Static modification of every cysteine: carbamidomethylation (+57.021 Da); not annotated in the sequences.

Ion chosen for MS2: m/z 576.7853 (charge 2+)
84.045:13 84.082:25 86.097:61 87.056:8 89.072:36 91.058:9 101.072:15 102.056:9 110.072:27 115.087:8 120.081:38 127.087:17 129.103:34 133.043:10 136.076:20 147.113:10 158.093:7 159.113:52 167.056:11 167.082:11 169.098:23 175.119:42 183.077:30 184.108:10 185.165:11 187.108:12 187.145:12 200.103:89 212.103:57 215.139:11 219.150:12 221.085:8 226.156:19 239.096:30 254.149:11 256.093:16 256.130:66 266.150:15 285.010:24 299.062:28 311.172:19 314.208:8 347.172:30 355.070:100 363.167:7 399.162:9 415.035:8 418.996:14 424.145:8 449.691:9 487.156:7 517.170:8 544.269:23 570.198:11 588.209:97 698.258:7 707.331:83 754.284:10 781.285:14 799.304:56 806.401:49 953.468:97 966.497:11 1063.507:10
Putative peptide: AQFVYTMHR
Estimated probability: 99%
Formula: C52H77N15O13S
Share of listed intensity explained: 35%
Bonds covered: 5 of 8
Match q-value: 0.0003
Order not shown by the fragments: A1-Q2, T6-H8
Annotated peaks:
84.045	imm. Q-NH3
101.072	imm. Q
110.072	imm. H
120.081	imm. F
136.076	imm. Y
158.093	y1-NH3
175.119	y1
183.077	b2-NH3
200.103	b2
347.172	b3
544.269	y4
707.331	y5
806.401	y6
953.468	y7
1063.507	y8-H2O

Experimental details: The sample was prepared from Enterobacter cloacae. Proteolysis: trypsin. Instrument: Q Exactive Plus. Charge deconvolution was applied to those fragments whose charge was readable.